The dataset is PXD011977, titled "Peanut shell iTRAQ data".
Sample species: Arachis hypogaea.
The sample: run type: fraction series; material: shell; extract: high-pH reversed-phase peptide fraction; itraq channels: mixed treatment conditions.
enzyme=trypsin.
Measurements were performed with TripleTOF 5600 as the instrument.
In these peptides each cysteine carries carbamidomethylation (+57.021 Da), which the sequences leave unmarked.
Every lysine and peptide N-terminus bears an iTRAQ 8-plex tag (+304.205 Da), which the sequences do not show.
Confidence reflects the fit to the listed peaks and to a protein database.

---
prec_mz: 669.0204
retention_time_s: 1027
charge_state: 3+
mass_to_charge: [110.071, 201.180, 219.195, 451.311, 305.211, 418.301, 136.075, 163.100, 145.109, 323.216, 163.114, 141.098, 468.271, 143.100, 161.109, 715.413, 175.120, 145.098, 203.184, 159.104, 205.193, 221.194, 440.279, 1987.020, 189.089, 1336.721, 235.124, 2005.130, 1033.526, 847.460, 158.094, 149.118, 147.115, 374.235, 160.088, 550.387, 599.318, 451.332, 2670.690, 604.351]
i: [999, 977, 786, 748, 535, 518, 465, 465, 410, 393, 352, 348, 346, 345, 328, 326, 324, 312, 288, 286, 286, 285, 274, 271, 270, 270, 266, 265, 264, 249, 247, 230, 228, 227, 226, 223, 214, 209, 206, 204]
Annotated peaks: 451.311 -> y1 +K, 418.301 -> b1 +L, 847.460 -> b5, 1033.526 -> b6 +W, 110.071 -> Imm-H, 305.211 -> tag ion
Peptide call: LWGGEWHGQAQK (good, 90%)
Monoisotopic mass: 2004.0791 Da; Precursor mass error: -19.8 ppm; Bond coverage: 4 of 11; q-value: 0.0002; Source protein: Nudix hydrolase domain-containing protein (Ahy_B04g070122, A0A444ZEY3); Order taken from the database: W2-E5, H7-Q11